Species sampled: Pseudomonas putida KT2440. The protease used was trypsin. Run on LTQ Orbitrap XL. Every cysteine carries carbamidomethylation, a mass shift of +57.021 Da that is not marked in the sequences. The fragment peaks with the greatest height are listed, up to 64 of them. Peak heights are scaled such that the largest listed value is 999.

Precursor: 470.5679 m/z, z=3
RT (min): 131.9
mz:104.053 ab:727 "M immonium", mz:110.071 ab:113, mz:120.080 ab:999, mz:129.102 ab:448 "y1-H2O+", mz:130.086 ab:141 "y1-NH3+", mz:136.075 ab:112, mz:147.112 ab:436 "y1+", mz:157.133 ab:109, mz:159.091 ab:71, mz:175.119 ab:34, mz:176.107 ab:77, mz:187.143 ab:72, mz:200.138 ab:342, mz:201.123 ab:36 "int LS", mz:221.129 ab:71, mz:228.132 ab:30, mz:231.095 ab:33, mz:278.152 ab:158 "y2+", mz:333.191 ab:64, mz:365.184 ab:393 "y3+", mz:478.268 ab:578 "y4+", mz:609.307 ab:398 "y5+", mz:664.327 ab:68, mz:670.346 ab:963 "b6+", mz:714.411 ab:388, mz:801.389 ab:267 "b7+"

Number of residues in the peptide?
The peptide has 12 residues.

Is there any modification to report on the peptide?
No.

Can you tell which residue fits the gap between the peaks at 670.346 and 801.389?
The separation is 131.043, consistent with methionine (M) at residue mass 131.040.

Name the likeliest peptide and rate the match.
LRVEGDMMLSMK (firm, 99%)

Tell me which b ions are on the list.
b6 and b7.